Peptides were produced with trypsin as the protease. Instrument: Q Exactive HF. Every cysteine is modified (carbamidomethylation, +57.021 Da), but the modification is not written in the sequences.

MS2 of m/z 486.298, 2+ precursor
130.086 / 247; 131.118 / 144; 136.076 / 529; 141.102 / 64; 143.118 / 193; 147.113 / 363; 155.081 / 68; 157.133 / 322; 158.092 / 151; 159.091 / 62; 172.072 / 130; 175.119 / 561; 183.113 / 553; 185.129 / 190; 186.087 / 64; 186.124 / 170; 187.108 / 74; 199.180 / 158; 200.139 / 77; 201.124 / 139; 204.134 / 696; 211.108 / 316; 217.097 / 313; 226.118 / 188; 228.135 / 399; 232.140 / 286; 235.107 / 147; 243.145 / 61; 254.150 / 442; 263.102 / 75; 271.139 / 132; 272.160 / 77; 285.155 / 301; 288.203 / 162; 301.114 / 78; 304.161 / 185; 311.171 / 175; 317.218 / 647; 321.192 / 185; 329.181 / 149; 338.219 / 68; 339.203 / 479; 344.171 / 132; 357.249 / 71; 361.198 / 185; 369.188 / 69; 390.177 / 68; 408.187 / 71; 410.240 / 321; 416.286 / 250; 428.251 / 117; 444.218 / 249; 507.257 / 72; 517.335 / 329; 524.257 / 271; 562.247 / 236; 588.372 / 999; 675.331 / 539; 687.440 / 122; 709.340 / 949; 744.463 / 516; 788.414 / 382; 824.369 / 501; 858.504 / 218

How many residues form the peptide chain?
The peptide is 10 residues long.

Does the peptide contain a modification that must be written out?
Nope.

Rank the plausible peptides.
LNGVATVIGK
Certainty: high

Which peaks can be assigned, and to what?
y6: 588.372
y2: 204.134
y3: 317.218
y8: 744.463
internal VAT-H2O: 254.150
b2: 228.135
y1: 147.113
y5: 517.335
b2-NH3: 211.108
b3: 285.155
y4: 416.286
y1-NH3: 130.086
y9: 858.504
y2-H2O: 186.124
internal GVAT: 329.181
internal NGV: 271.139
y7: 687.440
a2: 200.139
internal VAT: 272.160
y2-NH3: 187.108

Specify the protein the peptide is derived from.
Calcium-transporting ATPase (KK1_015276, A0A151SYF5), residues 272 to 281.